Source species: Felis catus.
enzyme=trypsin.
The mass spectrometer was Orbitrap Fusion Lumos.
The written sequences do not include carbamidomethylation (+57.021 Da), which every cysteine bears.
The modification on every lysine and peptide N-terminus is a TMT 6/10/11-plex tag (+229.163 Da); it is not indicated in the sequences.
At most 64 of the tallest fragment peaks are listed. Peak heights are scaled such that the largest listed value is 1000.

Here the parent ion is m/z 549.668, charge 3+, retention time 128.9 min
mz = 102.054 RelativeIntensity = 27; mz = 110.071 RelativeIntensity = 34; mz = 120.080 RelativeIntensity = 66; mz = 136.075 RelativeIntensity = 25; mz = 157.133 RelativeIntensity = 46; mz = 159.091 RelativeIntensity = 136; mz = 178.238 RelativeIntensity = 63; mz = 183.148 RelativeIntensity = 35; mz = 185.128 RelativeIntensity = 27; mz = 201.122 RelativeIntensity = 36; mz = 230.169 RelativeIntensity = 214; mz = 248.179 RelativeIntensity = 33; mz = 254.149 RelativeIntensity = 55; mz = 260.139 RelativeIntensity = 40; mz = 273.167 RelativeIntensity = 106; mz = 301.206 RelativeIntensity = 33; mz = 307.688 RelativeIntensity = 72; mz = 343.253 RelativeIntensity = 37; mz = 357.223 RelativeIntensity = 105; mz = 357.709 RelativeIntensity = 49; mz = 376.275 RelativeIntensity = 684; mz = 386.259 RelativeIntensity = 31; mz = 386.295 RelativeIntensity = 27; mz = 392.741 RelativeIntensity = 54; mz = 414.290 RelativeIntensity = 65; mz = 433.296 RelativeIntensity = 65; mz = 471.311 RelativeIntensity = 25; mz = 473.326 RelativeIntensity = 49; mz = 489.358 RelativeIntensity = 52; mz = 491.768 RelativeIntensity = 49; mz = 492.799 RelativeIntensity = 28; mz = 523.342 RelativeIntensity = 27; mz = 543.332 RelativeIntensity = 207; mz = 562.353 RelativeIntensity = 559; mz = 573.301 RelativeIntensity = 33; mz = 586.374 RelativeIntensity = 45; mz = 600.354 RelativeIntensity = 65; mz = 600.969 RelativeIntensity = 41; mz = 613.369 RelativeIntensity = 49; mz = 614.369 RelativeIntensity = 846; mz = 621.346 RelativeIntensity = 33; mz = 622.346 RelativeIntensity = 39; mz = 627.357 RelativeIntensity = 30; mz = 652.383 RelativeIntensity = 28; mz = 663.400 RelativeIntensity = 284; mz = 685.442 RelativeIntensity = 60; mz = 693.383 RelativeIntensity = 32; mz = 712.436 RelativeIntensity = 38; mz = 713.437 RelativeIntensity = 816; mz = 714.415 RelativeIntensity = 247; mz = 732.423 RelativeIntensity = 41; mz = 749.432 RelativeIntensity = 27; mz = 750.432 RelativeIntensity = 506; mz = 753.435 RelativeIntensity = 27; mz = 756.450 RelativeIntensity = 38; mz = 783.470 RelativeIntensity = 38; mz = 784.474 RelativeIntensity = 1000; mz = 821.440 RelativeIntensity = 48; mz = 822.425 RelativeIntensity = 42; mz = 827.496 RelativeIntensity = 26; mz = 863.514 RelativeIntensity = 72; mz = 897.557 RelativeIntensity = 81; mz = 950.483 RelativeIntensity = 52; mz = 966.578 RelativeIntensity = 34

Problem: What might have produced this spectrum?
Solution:
- AIEAVAISTWK (confidence 0.99)

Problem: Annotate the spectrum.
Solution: y(1) +K 376.275, y(2) +W 562.353, y(3) +T 663.400, y(4) +S 750.432, y(5) +I 863.514, b(1) +A 301.206, b(2) +I 414.290, b(3) +E 543.332, b(4) +A 614.369, b(5) +V 713.437, b(6) +A 784.474, b(7) +I 897.557, y(2)-NH3^2 273.167, y(4)-H2O 732.423, b(8)-H2O 966.578, a(2) 386.295, a(4) 586.374, a(5) 685.442, internal AI-CO 157.133, internal AI 185.128, internal IS 201.122, imm E 102.054, imm W 159.091, cleaved tag 230.169

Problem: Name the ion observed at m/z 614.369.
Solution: m/z 614.369, ion b(4), the first 4 residues (AIEA), charge 1+.

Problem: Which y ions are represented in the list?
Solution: y1, y2, y3, y4 and y5.

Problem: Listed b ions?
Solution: b1, b2, b3, b4, b5, b6 and b7.

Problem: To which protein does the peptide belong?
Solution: Peptidase M1 leukotriene A4 hydrolase/aminopeptidase C-terminal domain-containing protein (RNPEP, A0ABI7YND1), residues 521 to 531.